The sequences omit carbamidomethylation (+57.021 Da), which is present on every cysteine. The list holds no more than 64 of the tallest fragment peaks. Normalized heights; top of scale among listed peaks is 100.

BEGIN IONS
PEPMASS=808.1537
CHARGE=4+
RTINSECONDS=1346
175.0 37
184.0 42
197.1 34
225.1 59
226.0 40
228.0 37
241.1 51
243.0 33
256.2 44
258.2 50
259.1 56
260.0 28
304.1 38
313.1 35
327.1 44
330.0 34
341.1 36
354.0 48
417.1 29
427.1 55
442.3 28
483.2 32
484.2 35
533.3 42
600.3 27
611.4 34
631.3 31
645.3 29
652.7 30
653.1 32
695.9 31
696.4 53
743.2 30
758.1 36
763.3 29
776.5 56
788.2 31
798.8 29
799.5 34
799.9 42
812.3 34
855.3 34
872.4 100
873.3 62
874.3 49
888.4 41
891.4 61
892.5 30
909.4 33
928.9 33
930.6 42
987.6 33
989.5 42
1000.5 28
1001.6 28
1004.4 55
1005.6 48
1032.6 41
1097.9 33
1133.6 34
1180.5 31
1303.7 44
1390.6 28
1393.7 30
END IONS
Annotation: 175.0 -> y1 | 1032.6 -> y10 | 1303.7 -> y13 | 1390.6 -> y14 | 987.6 -> y19(2+) | 1180.5 -> y22(2+) | 928.9 -> y27(3+) | 259.1 -> b4 | 600.3 -> y5-17 | 417.1 -> a6
Candidate sequences: {"SGGGSVGAVVVKQEPLEEDSPSSSSAGLDKAQR via the M+1 peak": "weak, 60%", "another sequence or form": "weak, 40%"}
Precursor neutral mass: 3228.586 Da (M+1 peak)

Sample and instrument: Species sampled: Homo sapiens. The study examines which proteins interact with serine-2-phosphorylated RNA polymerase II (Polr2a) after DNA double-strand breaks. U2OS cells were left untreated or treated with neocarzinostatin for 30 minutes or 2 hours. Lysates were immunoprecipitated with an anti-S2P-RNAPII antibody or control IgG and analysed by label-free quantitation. Conditions of this sample: strain: U2OS; material: cell lysate immunoprecipitate; treatment: neocarzinostatin; time: 30 min; antibody: S2P-RNAPII; extract: immunoprecipitation, on-bead digestion. The protease used was trypsin. Spectra from Orbitrap Fusion Lumos, fragmentation method HCD. Expect fragment mass errors of up to 0.5 m/z.